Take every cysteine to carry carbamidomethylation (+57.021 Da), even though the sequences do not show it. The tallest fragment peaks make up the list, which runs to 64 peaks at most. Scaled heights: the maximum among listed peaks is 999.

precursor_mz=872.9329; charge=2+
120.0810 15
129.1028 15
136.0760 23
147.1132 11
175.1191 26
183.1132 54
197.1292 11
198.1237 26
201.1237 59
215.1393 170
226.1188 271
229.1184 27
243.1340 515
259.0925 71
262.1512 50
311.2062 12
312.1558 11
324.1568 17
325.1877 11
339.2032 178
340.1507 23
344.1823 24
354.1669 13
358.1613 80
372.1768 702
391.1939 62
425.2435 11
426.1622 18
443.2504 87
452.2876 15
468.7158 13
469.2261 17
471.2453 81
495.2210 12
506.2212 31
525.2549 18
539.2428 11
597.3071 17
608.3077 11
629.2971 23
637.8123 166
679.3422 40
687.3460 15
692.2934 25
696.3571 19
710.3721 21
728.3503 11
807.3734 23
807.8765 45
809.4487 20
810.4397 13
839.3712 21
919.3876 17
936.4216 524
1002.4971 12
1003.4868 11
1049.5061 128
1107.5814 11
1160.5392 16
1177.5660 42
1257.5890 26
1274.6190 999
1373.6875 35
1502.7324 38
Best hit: IEEVPQLPFWDESR (prob. 0.99)
Modifications: none; Mass error: +2.5 ppm; Intensity explained: 92%; Cleavages seen: 11 of 13; Source protein: L-aspartate oxidase (nadB, A0A6L9JUH5); Protein positions: 414-427; Order not shown by the fragments: I1-E2, F9-W10
Annotated peaks: 175.1191 (y1), 262.1512 (y2), 391.1939 (y3), 506.2212 (y4), 839.3712 (y6), 936.4216 (y7), 468.7158 (y7^2), 1049.5061 (y8), 525.2549 (y8^2), 1177.5660 (y9), 1274.6190 (y10), 637.8123 (y10^2), 1373.6875 (y11), 687.3460 (y11^2), 1502.7324 (y12), 243.1340 (b2), 372.1768 (b3), 471.2453 (b4), 696.3571 (b6), 809.4487 (b7), 919.3876 (y7-NH3), 1160.5392 (y9-NH3), 1257.5890 (y10-NH3), 629.2971 (y10-NH3^2), 807.8765 (y13-NH3^2), 354.1669 (b3-H2O), 215.1393 (a2), 344.1823 (a3), 443.2504 (a4), 197.1292 (int(VP)), 198.1237 (int(PQ-CO)), 201.1237 (int(EV-CO)), 226.1188 (int(PQ)), 229.1184 (int(EV)), 259.0925 (int(EE)), 325.1877 (int(VPQ)), 339.2032 (int(PQL)), 340.1507 (int(EEV-H2O)), 358.1613 (int(EEV)), 120.0810 (Imm-F), 810.4397 (b7+i)
Likely co-fragmented peptide: HELDIAPPEPPYESDEIYELMK (3+, m/z 872.41): 147.1132 (y1), 495.2210 (b4), 608.3077 (b5), 679.3422 (b6), 1002.4971 (b9)

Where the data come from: The sample was prepared from Photorhabdus laumondii. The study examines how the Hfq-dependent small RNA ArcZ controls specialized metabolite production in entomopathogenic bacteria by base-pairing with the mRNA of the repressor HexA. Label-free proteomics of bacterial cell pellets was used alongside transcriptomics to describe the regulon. Protease used: trypsin. Instrument of acquisition: Q Exactive.